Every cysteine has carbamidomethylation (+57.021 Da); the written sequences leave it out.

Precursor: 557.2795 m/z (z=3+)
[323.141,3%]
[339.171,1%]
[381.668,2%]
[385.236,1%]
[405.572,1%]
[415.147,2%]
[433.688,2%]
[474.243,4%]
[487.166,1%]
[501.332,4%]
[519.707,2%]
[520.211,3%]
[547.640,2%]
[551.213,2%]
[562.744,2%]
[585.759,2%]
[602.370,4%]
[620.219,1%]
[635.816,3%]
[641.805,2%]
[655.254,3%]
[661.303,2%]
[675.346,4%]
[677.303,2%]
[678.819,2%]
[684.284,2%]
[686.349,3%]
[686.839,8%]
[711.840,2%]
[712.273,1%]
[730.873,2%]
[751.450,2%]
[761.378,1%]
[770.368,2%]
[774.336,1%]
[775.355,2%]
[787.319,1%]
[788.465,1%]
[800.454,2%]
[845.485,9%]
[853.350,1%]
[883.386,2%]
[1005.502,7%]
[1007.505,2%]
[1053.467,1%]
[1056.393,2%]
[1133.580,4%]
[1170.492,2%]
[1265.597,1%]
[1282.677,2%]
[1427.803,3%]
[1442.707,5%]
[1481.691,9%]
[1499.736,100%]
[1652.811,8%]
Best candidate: GLGATHQCGWTGLIAK, 99%
Formula: C73H116N22O21S
Share of listed intensity explained: 57%
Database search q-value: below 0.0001
Protein match: Mannosyl-oligosaccharide glucosidase (PDIGIT_LOCUS1447, A0A9W4XE08)
Location: 883-898
Neutral mass: 1668.817 Da
Residues whose order the peaks leave open: G1-L2, W10-T11, G12-K16
Ions assigned:
y5: 501.332
y11 2+: 635.816
b13-H2O 2+: 661.303
y12 2+: 686.349
y7: 788.465
y8: 845.485
y9: 1005.502
y10: 1133.580
y13: 1442.707
y14: 1499.736

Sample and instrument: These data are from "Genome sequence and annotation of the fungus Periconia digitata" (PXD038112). Organism: Periconia digitata. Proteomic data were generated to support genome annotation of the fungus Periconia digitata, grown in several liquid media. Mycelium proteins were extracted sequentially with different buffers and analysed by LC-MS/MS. Experimental condition: strain: Y3 (CNCM I-4278); material: mycelium. Protease: trypsin. Mass spectrometer used: timsTOF Pro.